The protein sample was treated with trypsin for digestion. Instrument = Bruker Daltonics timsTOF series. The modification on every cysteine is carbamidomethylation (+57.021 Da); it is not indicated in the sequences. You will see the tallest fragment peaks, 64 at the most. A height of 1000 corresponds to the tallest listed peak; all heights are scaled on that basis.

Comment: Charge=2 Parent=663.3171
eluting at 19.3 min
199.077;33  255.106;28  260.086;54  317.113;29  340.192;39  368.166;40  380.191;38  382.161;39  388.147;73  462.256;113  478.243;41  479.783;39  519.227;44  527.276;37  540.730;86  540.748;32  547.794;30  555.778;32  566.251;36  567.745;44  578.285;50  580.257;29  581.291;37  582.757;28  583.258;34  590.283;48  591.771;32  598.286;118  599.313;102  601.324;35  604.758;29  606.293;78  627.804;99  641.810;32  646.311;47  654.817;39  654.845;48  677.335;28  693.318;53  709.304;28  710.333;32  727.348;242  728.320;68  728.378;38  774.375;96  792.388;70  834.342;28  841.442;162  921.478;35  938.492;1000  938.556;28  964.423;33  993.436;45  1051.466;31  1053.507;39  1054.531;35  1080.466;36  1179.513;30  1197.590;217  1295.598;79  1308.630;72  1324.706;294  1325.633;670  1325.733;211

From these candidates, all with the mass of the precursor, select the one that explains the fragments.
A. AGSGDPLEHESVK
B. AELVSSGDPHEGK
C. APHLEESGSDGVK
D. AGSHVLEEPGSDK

A
Ion matches (b and y): 14 for A, 2 for B, 5 for C and 4 for D.

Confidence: firm, 99%
Fragment annotation: 255.11 = b(4)-H2O, 260.09 = int SGD, 380.19 = int LEH, 388.15 = b(5), 462.26 = y(4), 540.73 = b(11)²⁺, 555.78 = y(10)²⁺, 590.28 = y(11)-H2O²⁺, 598.29 = b(7), 599.31 = y(5), 606.29 = int PLEHE, 627.80 = y(12)²⁺, 654.82 = prec-NH3²⁺, 693.32 = int PLEHES, 709.30 = b(8)-H2O, 710.33 = y(6)-H2O, 841.44 = y(7), 921.48 = y(8)-NH3, 938.49 = y(8), 993.44 = b(10), 1053.51 = y(9), 1080.47 = b(11), 1179.51 = b(12), 1197.59 = y(11), 1325.63 = prec